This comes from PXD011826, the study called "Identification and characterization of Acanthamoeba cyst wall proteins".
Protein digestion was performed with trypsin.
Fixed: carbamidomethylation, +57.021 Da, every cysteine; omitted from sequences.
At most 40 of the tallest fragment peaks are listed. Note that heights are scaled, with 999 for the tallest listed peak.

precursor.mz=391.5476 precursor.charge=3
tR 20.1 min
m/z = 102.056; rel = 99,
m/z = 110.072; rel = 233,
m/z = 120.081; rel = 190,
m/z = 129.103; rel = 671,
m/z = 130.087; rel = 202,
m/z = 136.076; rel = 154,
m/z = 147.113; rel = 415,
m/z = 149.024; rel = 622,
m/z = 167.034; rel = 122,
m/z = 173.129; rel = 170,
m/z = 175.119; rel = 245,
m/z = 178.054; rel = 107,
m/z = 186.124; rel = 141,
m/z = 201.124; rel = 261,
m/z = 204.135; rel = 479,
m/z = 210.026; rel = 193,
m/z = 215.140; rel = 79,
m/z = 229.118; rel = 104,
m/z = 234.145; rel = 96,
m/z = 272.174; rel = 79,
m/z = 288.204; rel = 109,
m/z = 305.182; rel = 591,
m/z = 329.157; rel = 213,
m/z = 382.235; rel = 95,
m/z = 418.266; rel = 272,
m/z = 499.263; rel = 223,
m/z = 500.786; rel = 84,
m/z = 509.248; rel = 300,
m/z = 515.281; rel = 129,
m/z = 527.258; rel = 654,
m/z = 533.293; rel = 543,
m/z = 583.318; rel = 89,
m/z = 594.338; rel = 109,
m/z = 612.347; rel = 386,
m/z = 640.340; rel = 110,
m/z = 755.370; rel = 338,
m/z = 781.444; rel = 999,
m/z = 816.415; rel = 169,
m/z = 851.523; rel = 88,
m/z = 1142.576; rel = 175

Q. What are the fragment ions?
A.
147.11: y1
204.14: y2
305.18: y3
418.27: y4
533.29: y5
329.16: b3
527.26: b5
640.34: b6
755.37: b7
129.10: y1-H2O
130.09: y1-NH3
186.12: y2-H2O
201.12: y4-NH3^2
515.28: y5-H2O
509.25: b5-H2O
499.26: a5
612.35: a6
215.14: internal TL
229.12: internal LD

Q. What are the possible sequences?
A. GDRPTLDLTGK
Certainty: 0.99

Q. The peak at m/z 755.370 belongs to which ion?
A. The signal at m/z 755.370 corresponds to b7, namely the first 7 residues (GDRPTLD), charge 1+.